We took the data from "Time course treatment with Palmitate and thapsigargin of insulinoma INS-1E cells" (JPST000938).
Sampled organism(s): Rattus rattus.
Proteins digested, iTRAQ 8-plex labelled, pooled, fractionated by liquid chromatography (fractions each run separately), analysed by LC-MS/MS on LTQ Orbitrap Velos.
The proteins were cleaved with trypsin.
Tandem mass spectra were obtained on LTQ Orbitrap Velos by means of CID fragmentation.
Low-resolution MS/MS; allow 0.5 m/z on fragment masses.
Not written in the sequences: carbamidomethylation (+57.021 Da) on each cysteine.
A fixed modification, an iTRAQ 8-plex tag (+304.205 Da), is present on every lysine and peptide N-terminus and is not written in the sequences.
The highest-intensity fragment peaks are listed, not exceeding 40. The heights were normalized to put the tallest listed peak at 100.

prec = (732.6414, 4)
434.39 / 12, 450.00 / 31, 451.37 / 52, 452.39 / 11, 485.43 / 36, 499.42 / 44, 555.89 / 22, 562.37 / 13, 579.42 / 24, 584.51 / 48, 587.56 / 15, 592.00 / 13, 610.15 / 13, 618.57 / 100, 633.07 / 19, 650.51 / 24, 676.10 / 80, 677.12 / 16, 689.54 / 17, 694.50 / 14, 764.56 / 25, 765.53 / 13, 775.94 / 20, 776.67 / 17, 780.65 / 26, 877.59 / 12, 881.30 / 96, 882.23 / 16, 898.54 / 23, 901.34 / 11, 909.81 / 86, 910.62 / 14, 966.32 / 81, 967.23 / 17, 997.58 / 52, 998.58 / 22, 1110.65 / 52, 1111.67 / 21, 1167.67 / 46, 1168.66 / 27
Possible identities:
1. ELM[Dioxidation]MGVLGPLSIDPNM[Oxidation]LNAQK (45%)
2. ELMM[Dioxidation]GVLGPLSIDPNM[Oxidation]LNAQK (30%)
3. ELM[Dioxidation]MGVLGPLSIDP[Oxidation]NMLNAQK (5%)
Protein: Microtubule-actin cross-linking factor 1 (Macf1, D3ZHV2)
Neutral mass: 2926.536 Da
Fragment matches (first sequence):
434.39 / 12 (b1 or y1-NH3), 450.00 / 31 (n/a), 451.37 / 52 (y1), 452.39 / 11 (y1 13C), 485.43 / 36 (n/a), 499.42 / 44 (n/a), 555.89 / 22 (b7^2), 562.37 / 13 (y2-NH3), 579.42 / 24 (y2), 584.51 / 48 (b8^2), 587.56 / 15 (n/a), 592.00 / 13 (n/a), 610.15 / 13 (n/a), 618.57 / 100 (y8^2), 633.07 / 19 (b9^2), 650.51 / 24 (y3), 676.10 / 80 (y9^2), 677.12 / 16 (n/a), 689.54 / 17 (b10^2), 694.50 / 14 (n/a), 764.56 / 25 (y4), 765.53 / 13 (y4 13C), 775.94 / 20 (y11^2), 776.67 / 17 (n/a), 780.65 / 26 (b12-H2O^2), 877.59 / 12 (y5), 881.30 / 96 (y13^2), 882.23 / 16 (n/a), 898.54 / 23 (b5), 901.34 / 11 (n/a), 909.81 / 86 (y14^2), 910.62 / 14 (n/a), 966.32 / 81 (y15^2), 967.23 / 17 (n/a), 997.58 / 52 (b6), 998.58 / 22 (b6 13C), 1110.65 / 52 (b7), 1111.67 / 21 (b7 13C), 1167.67 / 46 (b8), 1168.66 / 27 (b8 13C)